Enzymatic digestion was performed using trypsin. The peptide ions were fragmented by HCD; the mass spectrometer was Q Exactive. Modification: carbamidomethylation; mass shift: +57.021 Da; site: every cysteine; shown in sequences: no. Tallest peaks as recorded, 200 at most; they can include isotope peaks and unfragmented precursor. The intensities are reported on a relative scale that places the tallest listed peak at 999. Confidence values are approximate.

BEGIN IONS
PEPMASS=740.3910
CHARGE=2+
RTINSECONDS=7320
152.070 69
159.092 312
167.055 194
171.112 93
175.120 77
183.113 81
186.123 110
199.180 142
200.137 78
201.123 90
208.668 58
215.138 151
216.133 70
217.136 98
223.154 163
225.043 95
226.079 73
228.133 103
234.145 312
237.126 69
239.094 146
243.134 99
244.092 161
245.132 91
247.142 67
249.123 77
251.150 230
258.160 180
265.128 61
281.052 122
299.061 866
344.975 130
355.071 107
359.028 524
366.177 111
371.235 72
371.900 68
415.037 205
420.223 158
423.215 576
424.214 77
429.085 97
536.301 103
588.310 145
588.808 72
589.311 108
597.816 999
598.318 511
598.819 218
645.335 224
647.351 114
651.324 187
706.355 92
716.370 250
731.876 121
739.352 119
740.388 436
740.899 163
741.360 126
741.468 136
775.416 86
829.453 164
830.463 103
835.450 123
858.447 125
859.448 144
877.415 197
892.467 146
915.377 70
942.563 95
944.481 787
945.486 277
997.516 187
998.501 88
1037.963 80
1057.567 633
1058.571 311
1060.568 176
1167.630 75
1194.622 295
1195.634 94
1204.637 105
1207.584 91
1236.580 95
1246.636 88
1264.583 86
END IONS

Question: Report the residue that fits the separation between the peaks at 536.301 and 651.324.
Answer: The gap comes to 115.023. The residue that fits is aspartate (D), residue mass 115.027.

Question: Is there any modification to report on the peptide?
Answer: None to report.

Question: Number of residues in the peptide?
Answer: It contains 13 residues.

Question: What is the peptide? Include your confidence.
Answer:
1. WVHLDIAGPAWSK [0.99]

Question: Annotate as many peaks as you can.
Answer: 159.092 Imm-W; 216.133 y2-18; 223.154 internal HL-28; 234.145 y2; 251.150 internal HL; 258.160 a2; 366.177 internal HLD; 420.223 y3; 423.215 b3; 424.214 b3 13C; 536.301 b4; 588.310 y5; 589.311 y5 13C; 597.816 y11^2+; 598.318 y11^2+ 13C; 598.819 y11^2+ 13C2; 645.335 y6; 647.351 y12^2+; 651.324 b5; 716.370 y7; 731.876 prec-17^2+; 740.388 prec^2+; 829.453 y8; 830.463 y8 13C; 835.450 b7; 892.467 b8; 944.481 y9; 945.486 y9 13C; 1057.567 y10; 1058.571 y10 13C; 1060.568 b10; 1194.622 y11; 1195.634 y11 13C; 1246.636 b11